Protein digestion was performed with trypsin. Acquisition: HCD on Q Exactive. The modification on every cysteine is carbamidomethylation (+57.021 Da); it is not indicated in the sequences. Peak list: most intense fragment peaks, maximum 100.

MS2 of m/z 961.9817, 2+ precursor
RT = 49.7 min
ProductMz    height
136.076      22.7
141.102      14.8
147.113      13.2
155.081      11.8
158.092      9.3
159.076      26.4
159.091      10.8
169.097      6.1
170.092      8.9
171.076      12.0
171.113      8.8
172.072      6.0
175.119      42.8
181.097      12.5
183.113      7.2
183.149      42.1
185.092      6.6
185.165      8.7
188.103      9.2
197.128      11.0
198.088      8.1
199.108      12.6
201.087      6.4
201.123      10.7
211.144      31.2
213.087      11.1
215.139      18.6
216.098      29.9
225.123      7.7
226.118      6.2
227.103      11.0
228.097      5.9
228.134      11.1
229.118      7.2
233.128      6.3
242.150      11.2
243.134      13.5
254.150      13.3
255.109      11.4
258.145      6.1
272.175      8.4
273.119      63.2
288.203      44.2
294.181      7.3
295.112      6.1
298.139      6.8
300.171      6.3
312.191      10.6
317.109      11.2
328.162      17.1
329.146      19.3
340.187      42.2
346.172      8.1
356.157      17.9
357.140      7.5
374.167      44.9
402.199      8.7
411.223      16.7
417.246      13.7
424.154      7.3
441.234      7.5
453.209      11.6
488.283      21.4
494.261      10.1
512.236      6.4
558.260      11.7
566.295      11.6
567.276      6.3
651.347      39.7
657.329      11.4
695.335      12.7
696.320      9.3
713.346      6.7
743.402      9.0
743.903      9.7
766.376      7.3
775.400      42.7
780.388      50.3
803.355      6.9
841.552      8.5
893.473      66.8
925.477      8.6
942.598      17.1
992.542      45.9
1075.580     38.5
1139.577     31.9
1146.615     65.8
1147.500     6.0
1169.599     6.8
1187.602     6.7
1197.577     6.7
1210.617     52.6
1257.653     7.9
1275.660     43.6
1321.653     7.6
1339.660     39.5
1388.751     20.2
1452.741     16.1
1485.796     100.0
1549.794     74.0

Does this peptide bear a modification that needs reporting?
Yes. On the peptide: oxidation on M9 and deamidation on Q15.

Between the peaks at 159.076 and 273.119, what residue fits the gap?
Measured gap 114.043 versus residue mass 114.043: a match to asparagine (N).

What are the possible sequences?
TGNTPLEAM[Oxidation]VIEYAQ[Deamidated]LR (confidence 0.99)

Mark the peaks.
m/z 175.119: y1
m/z 288.203: y2
m/z 417.246: y3
m/z 488.283: y4
m/z 651.347: y5
m/z 780.388: y6
m/z 893.473: y7
m/z 992.542: y8
m/z 1139.577: y9
m/z 1210.617: y10
m/z 1339.660: y11
m/z 1452.741: y12
m/z 1549.794: y13
m/z 775.400: y13^2
m/z 159.076: b2
m/z 273.119: b3
m/z 374.167: b4
m/z 713.346: b7
m/z 158.092: y1-NH3
m/z 1075.580: y9-CH4SO
m/z 1146.615: y10-CH4SO
m/z 1275.660: y11-CH4SO
m/z 1321.653: y11-H2O
m/z 1388.751: y12-CH4SO
m/z 1485.796: y13-CH4SO
m/z 743.402: y13-CH4SO^2
m/z 255.109: b3-H2O
m/z 356.157: b4-H2O
m/z 357.140: b4-NH3
m/z 453.209: b5-H2O
m/z 566.295: b6-H2O
m/z 567.276: b6-NH3
m/z 695.335: b7-H2O
m/z 696.320: b7-NH3
m/z 766.376: b8-H2O
m/z 346.172: a4
m/z 171.113: int TP-CO
m/z 172.072: int GN
m/z 181.097: int TP-H2O
m/z 183.149: int PL-CO
m/z 188.103: int NT-CO
m/z 198.088: int NT-H2O
m/z 199.108: int TP
m/z 201.087: int EA
m/z 211.144: int PL
m/z 215.139: int LE-CO
m/z 216.098: int NT
m/z 225.123: int LE-H2O
m/z 243.134: int LE
m/z 294.181: int TPL-H2O
m/z 312.191: int TPL
m/z 340.187: int PLE
m/z 411.223: int PLEA
m/z 441.234: int TPLE
m/z 558.260: int PLEAM[Oxidation]
m/z 657.329: int PLEAM[Oxidation]V
m/z 136.076: imm. Y
m/z 743.903: y13-CH4SO^2 isotope

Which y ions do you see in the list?
y1, y2, y3, y4, y5, y6, y7, y8, y9, y10, y11, y12 and y13.

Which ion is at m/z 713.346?
The peak at m/z 713.346 is the ion b7, which here means the first 7 residues (TGNTPLE), charge 1+.